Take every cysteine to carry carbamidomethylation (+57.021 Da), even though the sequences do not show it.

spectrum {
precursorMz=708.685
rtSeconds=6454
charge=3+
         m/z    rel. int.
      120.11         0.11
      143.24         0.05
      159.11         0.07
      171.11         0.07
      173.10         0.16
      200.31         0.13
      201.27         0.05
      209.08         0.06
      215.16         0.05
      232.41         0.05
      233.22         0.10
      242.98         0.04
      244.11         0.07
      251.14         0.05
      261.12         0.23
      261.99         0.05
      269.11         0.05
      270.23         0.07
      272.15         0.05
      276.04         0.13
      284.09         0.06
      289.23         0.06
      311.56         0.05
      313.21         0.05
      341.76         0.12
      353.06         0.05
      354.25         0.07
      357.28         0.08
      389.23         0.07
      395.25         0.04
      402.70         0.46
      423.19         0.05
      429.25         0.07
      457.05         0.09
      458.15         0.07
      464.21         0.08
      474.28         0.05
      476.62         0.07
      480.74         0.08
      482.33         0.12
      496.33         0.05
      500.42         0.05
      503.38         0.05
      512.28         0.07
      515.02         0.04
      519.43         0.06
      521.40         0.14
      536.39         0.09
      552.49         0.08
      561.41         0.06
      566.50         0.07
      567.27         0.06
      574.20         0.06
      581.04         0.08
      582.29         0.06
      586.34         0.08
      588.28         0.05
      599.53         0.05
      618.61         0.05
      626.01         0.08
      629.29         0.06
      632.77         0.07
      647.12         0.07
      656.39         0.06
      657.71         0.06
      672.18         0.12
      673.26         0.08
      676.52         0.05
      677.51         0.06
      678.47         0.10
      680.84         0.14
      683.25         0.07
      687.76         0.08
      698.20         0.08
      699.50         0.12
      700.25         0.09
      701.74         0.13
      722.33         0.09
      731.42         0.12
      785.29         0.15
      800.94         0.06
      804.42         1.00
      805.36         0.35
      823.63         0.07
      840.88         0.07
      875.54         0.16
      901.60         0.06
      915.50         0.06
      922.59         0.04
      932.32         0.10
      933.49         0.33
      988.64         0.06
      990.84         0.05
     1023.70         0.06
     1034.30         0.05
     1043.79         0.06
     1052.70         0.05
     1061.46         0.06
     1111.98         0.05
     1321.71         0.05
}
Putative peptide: IFFQWLENIEPWCVSR
Probability correct: 0.99
PTMs: only the fixed ones; Elemental formula: C101H142N24O25S; Monoisotopic mass: 2123.0299 Da; Intensity explained: 36%; Backbone bonds with an ion: 7 of 15; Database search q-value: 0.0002; Protein's organism: Methylorubrum extorquens; Precursor neutral mass: 2123.033 Da; Residues whose order the peaks leave open: I1-F2, F3-Q4, L6-E7, N8-I9, P11-W12, C13-R16
What each peak is: 120.11 [F immonium], 159.11 [W immonium], 233.22 [a2], 261.12 [b2], 402.70 [y6^2+], 503.38 [y4-18], 521.40 [y4], 536.39 [b4], 581.04 [y9^2+], 701.74 [y11^2+], 722.33 [b5], 804.42 [y6], 805.36 [y6 13C], 915.50 [y7-18], 932.32 [b14^2+ or y14^2+], 933.49 [y7]

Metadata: Species sampled: Methylorubrum extorquens PA1. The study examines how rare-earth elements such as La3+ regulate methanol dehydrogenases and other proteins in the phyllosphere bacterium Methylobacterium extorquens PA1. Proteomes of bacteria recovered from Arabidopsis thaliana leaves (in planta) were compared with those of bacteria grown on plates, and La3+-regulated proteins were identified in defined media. Experimental condition: strain: PA1; material: bacterial cells. The peptides come from proteins digested with trypsin. The peptide ions were fragmented by HCD; the mass spectrometer was Orbitrap Fusion. Fragment masses are of low resolution, good to about 0.5 m/z.